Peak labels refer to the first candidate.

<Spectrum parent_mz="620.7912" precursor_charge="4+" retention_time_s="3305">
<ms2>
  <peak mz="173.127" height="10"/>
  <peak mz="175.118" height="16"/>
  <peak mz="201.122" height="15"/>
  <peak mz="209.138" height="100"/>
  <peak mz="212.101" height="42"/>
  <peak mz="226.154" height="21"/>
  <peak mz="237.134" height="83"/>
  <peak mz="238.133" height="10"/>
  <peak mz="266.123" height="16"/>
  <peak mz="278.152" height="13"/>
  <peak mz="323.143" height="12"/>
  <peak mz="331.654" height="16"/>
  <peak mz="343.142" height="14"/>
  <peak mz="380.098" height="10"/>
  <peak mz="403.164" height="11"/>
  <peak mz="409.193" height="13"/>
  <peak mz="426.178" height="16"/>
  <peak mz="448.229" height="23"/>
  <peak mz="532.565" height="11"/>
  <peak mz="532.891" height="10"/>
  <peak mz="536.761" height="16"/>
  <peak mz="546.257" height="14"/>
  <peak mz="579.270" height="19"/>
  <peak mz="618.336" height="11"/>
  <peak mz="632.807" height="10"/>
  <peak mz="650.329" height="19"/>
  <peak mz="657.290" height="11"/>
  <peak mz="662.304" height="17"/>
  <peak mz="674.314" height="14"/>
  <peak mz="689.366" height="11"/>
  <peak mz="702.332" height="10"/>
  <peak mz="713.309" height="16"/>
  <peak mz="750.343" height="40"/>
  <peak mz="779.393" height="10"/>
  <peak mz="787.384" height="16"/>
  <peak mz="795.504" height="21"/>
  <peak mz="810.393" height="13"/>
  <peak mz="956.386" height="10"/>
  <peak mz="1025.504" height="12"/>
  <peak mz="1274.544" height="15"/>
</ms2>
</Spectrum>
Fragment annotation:
- y2 +MK, 278.152
- y3 +M, 409.193
- y4 +H, 546.257
- y5 +Q, 674.314
- y6 +L, 787.384
- y10, 1274.544
- y12²⁺ +PK, 750.343
- b2 +HV, 237.134
- b4 +PN, 448.229
- b5 +M, 579.270
- b7 +TV, 779.393
- y5-NH3, 657.290
- b6-H2O, 662.304
- b6-H2O²⁺, 331.654
- a2, 209.138
- internal-TV-CO, 173.127
- internal-TV, 201.122
- internal-PN, 212.101
- internal-PK, 226.154
- internal-QH, 266.123
- internal-PNM, 343.142
- internal-PKDENE, 713.309
Call: HVPNMTVMAPKDENELQHMMK
Estimated probability: 99%
Calculated mass: 2479.1480 Da | Precursor error: -5.0 ppm | Bond coverage: 11 of 20 | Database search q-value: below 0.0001 | Species: Nitrospira moscoviensis | Order taken from the database: H1-V2, P3-N4, T6-V7, M8-A9, P10-K11, D12-E15, M20-K21

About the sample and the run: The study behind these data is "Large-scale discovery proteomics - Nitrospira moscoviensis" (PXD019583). The sample was sourced from Nitrospira moscoviensis. Sample conditions: run type: fraction series; strain: M-1; genome: NZ_CP011801.1; material: cells; medium: NOB mineral salts medium with nitrite; setting: membrane bioreactor, steady state; extract: soluble protein fraction, high pH reversed-phase fractionated; fraction: high pH fraction 6. The peptides result from digestion with trypsin. These spectra were measured on Q Exactive.